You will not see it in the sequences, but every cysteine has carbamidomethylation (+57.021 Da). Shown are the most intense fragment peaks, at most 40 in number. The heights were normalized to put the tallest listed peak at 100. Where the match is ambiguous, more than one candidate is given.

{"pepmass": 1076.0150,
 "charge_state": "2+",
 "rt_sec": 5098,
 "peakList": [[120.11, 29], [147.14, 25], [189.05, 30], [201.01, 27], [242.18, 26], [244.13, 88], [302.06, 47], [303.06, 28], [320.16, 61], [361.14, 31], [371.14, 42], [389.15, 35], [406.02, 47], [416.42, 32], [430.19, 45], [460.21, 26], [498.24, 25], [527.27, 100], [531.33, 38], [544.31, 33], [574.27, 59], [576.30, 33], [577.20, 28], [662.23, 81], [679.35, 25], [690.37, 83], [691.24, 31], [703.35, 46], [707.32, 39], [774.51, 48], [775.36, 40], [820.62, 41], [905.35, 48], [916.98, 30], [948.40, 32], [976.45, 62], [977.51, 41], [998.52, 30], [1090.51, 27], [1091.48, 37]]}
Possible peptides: {"MGIQNYIQLNAMAENDTPK": 0.99}
Modified residues: none
Error: +0.8 ppm
Share of listed intensity explained: 49%
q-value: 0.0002
Neutral mass: 2150.015 Da
Residues the ladder does not order: M1-G2, I7-Q8, D16-T17
Peak identities:
y1 147.14
b2 189.05
y2 244.13
b3 302.06
b4 430.19
y4 460.21
b5-NH3 527.27
b5 544.31
y5 574.27
a6 679.35
y6 703.35
b6 707.32
y7 774.51
y8 905.35
b8 948.40
y9 976.45
y9 isotope 977.51
y10 1090.51

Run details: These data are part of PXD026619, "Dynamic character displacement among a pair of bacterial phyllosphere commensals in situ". Species listed for the study: Rhizobium sp. Leaf68 and Sphingomonas sp. Leaf257. Digestion was done with trypsin. Tandem mass spectra were obtained on Orbitrap Fusion by means of HCD fragmentation. The fragment scans are low resolution (about ±0.5 m/z).